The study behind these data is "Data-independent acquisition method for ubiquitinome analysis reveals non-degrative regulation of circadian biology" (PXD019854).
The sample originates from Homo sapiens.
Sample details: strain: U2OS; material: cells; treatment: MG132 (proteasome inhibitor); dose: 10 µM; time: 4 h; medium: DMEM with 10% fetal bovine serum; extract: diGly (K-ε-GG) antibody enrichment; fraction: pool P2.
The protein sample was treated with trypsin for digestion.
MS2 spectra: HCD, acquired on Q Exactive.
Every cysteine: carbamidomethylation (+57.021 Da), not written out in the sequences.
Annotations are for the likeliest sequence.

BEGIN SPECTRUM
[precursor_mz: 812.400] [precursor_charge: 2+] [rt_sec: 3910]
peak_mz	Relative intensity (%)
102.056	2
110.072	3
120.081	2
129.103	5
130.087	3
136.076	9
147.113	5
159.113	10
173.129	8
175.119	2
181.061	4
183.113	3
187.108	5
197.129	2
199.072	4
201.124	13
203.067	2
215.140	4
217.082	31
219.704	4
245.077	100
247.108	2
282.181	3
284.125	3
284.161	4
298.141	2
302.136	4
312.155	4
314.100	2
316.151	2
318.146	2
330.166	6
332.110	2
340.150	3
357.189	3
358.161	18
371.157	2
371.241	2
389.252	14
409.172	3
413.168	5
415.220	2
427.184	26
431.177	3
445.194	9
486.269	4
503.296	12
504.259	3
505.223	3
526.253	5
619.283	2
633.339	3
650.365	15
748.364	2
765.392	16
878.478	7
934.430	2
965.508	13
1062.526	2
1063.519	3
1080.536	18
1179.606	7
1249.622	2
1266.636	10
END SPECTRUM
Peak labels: 147.113 = y1 | 389.252 = y2 | 503.296 = y3 | 650.365 = y4 | 765.392 = y5 | 878.478 = y6 | 965.508 = y7 | 1080.536 = y8 | 1179.606 = y9 | 1266.636 = y10 | 245.077 = b2 | 358.161 = b3 | 445.194 = b4 | 129.103 = y1-H2O | 130.087 = y1-NH3 | 371.241 = y2-H2O | 486.269 = y3-NH3 | 633.339 = y4-NH3 | 748.364 = y5-NH3 | 1062.526 = y8-H2O | 1063.519 = y8-NH3 | 1249.622 = y10-NH3 | 340.150 = b3-H2O | 427.184 = b4-H2O | 526.253 = b5-H2O | 217.082 = a2 | 330.166 = a3 | 159.113 = internal SV-CO | 173.129 = internal IS-CO | 183.113 = internal IS-H2O | 187.108 = internal SV | 201.124 = internal IS | 203.067 = internal DS | 284.125 = internal SVD-H2O | 298.141 = internal DSL-H2O | 302.136 = internal SVD | 316.151 = internal DSL | 357.189 = internal NK(gg) | 415.220 = internal ISVD | 431.177 = internal DSLD | 504.259 = internal FNK(gg) | 619.283 = internal DFNK(gg) | 102.056 = E immonium | 120.081 = F immonium
Peptide call: DEISVDSLDFNK(gg)K
Conf.: 0.99
Elemental formula: C69H110N18O27 | Calculated mass: 1622.7788 Da | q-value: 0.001 | Neutral mass: 1622.785 Da